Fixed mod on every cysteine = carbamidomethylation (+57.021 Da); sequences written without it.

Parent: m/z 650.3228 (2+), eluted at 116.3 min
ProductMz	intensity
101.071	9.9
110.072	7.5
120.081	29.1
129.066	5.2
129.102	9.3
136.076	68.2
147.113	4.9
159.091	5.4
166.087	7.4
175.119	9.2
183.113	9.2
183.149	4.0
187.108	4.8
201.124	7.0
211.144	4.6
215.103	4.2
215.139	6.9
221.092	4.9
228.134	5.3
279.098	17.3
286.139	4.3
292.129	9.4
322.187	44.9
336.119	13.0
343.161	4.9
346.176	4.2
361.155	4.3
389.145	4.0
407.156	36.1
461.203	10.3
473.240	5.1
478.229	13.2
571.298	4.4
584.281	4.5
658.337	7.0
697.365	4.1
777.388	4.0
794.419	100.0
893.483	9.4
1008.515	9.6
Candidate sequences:
1. AGYDVPLFDFR (confidence 99%)
Formula: C62H86N14O17
Monoisotopic mass: 1298.6295 Da
Explained intensity: 78%
Backbone bonds with an ion: 8 of 10
Protein: sphinganine-1-phosphate aldolase (NEMVEDRAFT_v1g159899, A7RKY4)
Residues: 351-361
Taxon: Nematostella vectensis
Order not shown by the fragments: A1-G2, F8-D9
Matched peaks: 101.071: a2, 120.081: imm(F), 129.066: b2, 136.076: imm(Y), 175.119: y1, 183.149: internal PL-CO, 187.108: internal DV-CO, 211.144: internal PL, 215.103: internal DV, 221.092: internal GY, 279.098: internal YD, 292.129: b3, 322.187: y2, 336.119: internal GYD, 389.145: b4-H2O, 407.156: b4, 473.240: internal PLFD, 584.281: y4, 697.365: y5, 777.388: y6-NH3, 794.419: y6, 893.483: y7, 1008.515: y8

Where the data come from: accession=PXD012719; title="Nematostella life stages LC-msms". The sample material stems from Nematostella vectensis. Proteins were cut into peptides with trypsin. Measured on Q Exactive (HCD).